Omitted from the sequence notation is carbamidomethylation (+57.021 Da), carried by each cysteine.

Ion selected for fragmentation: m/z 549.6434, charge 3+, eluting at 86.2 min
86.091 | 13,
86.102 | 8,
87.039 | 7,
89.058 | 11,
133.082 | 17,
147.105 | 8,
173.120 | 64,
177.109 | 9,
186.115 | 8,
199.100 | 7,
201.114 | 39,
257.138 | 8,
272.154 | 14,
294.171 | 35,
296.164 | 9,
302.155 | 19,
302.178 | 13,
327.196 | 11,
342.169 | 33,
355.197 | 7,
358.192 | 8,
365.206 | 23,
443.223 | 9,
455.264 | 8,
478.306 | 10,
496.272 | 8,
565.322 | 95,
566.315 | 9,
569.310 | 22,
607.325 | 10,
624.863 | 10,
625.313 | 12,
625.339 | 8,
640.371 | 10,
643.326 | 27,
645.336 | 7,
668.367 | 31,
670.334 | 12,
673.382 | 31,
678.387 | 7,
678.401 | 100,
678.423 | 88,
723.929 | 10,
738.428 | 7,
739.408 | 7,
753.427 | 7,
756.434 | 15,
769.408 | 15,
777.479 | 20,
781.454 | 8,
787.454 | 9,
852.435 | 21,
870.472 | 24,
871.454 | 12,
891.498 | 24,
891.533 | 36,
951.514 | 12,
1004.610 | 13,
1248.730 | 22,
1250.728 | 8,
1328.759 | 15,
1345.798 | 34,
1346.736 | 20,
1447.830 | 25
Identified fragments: [(455.264, "internal PPFL"), (478.306, "y4"), (496.272, "b5"), (569.310, "internal PPFLN"), (624.863, "y11 2+"), (625.339, "b6-H2O"), (678.423, "y6"), (723.929, "y13 2+"), (738.428, "b7-H2O"), (756.434, "b7"), (777.479, "y7"), (870.472, "b8"), (891.533, "y8"), (951.514, "b9-H2O"), (1004.610, "y9"), (1248.730, "y11"), (1328.759, "y12-NH3"), (1345.798, "y12")]
Leading candidate: SLTPPFLNVLSLAFK, probability 99%
Modifications: none | Chemical formula: C80H127N17O20 | Share of listed intensity explained: 29% | Backbone bonds with an ion: 9 of 14 | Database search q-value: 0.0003 | Observed mass: 1645.908 Da

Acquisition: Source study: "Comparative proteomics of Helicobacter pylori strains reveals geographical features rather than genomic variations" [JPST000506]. Digestion was done with trypsin.